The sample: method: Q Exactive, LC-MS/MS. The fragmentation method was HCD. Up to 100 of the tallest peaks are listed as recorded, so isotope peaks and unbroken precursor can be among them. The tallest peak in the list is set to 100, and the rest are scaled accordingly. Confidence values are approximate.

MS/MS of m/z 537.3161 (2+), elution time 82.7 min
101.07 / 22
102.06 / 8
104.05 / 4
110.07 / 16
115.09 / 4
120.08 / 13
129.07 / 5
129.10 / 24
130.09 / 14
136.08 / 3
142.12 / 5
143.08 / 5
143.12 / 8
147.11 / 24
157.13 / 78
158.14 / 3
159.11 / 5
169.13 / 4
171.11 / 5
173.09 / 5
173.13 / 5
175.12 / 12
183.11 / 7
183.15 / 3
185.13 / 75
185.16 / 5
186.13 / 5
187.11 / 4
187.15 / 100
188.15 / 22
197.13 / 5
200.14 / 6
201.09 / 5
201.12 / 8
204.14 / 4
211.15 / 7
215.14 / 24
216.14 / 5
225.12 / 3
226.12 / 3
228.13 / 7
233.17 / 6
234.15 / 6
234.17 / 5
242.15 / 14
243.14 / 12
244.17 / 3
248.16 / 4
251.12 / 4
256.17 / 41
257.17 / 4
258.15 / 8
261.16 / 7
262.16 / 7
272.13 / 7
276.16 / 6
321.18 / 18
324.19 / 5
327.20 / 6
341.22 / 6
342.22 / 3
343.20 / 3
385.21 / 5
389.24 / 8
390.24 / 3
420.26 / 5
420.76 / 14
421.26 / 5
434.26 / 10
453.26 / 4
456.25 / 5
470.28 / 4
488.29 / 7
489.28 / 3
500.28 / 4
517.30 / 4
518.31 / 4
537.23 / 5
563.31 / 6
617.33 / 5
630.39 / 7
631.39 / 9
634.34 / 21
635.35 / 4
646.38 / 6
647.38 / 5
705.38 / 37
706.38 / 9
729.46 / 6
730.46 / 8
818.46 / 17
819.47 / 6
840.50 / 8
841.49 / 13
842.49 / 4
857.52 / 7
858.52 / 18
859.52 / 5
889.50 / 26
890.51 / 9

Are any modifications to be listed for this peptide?
No, there is none to report.

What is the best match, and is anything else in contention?
ALALAAEISSK
Confidence in the match: almost certain

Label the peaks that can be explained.
immonium E = 102.06; y1-H2O = 129.10; y1-NH3 = 130.09; y1 = 147.11; a2 = 157.13; a2 M+1 = 158.14; b2 = 185.13; b2 M+1 = 186.13; y2 = 234.15; b3 = 256.17; b3 M+1 = 257.17; int. AAE = 272.13; y3 = 321.18; int. ALAA = 327.20; int. LAAE = 385.21; y4 = 434.26; y5 = 563.31; y6 = 634.34; y6 M+1 = 635.35; y7 = 705.38; y7 M+1 = 706.38; y8 = 818.46; y8 M+1 = 819.47; y9 = 889.50; y9 M+1 = 890.51

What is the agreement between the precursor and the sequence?
The m/z calculates to 537.3137, so the error is +4.5 ppm.

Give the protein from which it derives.
Delta(3,5)-Delta(2,4)-dienoyl-CoA isomerase, mitochondrial (ECH1, Q13011), residues 257 to 267.